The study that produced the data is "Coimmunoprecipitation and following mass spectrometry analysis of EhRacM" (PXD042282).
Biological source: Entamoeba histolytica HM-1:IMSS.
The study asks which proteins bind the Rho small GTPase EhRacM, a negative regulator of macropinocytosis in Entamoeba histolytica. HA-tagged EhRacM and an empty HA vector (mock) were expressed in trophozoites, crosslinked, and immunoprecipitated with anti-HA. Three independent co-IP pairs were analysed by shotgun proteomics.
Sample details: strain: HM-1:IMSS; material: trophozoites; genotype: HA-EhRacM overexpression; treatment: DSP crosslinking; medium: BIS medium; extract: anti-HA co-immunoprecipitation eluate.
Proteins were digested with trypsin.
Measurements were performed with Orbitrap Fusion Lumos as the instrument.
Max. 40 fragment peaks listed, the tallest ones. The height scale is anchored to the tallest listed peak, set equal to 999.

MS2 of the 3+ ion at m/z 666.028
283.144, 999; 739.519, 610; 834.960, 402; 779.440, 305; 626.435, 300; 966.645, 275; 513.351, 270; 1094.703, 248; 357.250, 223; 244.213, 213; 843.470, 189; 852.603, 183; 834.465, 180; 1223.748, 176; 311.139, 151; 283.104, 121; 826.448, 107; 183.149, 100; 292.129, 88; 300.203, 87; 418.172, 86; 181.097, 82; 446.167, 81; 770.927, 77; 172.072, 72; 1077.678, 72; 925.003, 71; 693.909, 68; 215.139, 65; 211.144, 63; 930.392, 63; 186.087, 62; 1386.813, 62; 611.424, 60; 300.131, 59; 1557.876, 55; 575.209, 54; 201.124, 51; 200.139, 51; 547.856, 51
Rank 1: FYQGNYEQNILLRPLK (prob. 0.99)
PTMs: none
Elemental formula: C93H142N24O25
Calculated mass: 1995.0578 Da
Matched intensity: 83%
Observed mass: 1995.062 Da
Residues whose order the peaks leave open: G4-N5, P14-K16
Interpreted peaks: [(172.072, "internal GN"), (183.149, "internal PL-CO"), (186.087, "internal QG"), (211.144, "internal PL"), (283.144, "a2+"), (292.129, "internal YQ"), (300.131, "internal QGN"), (311.139, "b2+"), (357.250, "y3+"), (513.351, "y4+"), (547.856, "y9++"), (626.435, "y5+"), (693.909, "y11++"), (739.519, "y6+"), (770.927, "y13-NH3++"), (779.440, "y13++"), (834.465, "y14-H2O++"), (834.960, "y14-NH3++"), (843.470, "y14++"), (852.603, "y7+"), (925.003, "y15++"), (966.645, "y8+"), (1077.678, "y9-NH3+"), (1094.703, "y9+"), (1223.748, "y10+"), (1386.813, "y11+"), (1557.876, "y13+")]